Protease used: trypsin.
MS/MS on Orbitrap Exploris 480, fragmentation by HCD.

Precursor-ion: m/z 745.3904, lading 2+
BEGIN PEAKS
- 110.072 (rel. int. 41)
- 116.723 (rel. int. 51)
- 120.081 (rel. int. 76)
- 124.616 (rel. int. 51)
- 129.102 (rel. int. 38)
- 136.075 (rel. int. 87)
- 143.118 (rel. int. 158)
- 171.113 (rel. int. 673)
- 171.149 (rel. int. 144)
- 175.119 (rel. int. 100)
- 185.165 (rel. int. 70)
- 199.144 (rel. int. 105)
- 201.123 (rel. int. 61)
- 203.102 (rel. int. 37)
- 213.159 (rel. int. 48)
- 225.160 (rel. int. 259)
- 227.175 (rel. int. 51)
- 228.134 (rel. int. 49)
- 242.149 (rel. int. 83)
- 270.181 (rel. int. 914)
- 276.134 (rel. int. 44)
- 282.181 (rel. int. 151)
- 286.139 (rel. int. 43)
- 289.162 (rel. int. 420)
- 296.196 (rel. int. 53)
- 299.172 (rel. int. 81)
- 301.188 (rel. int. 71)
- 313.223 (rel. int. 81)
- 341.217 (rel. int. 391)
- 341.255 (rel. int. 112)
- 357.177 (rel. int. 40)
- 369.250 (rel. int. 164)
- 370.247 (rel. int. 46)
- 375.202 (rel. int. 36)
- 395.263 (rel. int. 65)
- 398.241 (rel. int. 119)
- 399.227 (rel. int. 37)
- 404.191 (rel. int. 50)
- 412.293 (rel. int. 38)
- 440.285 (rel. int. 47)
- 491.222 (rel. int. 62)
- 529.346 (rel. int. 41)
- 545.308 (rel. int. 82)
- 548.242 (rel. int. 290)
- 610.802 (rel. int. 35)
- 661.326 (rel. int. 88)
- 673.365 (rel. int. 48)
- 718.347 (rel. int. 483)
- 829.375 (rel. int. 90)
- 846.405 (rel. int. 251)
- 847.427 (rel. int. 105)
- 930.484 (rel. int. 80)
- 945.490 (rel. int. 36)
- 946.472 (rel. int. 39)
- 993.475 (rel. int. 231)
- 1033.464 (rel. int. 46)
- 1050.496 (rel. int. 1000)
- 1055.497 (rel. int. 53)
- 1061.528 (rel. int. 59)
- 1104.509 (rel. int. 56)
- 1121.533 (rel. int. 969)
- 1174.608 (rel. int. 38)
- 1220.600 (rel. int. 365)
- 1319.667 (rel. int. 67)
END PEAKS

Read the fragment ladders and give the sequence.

Neutral mass 1488.766 Da (precursor m/z 745.3904, 2+).

Take water plus a proton (19.018) as the start and read the y series from the C-terminus:
y1 175.119: +156.101 = R
y2 289.162: +114.043 = N
y3 404.191: +115.029 = D
y4 491.222: +87.031 = S
y5 548.242: +57.020 = G
y6 661.326: +113.084 = L/I
y7 718.347: +57.021 = G
y8 846.405: +128.058 = Q
y9 993.475: +147.070 = F
y10 1050.496: +57.021 = G
y11 1121.533: +71.037 = A
y12 1220.600: +99.067 = V
y13 1319.667: +99.067 = V
Final y -> MH+: 170.11 = possibly A + V, or G + L/I

b series (read from the N-terminus; start 1.007, a proton):
b2 171.113: +170.106 = possibly A + V, or G + L/I
b3 270.181: +99.068 = V
b4 369.250: +99.069 = V
b5 440.285: +71.035 = A

Putting the steps together: <gap 170.106>VVAGFQGLGSDNR. This is not a full sequence. I and L are not distinguished.

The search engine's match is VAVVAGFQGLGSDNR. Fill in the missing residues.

Gap 170.106 -> VA (170.106)
Peptide mass: 1488.768 Da (calculated).

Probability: 99%
Peak annotations:
120.081: imm(F)
143.118: a2
171.113: b2
171.149: int VV-CO
175.119: y1
199.144: int VV
228.134: int VAG
270.181: b3
276.134: int FQ
289.162: y2
299.172: int QGL
341.217: int AVVA
341.255: a4
369.250: b4
375.202: int VAGF
404.191: y3
412.293: a5
440.285: b5
491.222: y4
548.242: y5
610.802: y12++
661.326: y6
718.347: y7
829.375: y8-NH3
846.405: y8
993.475: y9
1033.464: y10-NH3
1050.496: y10
1104.509: y11-NH3
1121.533: y11
1220.600: y12
1319.667: y13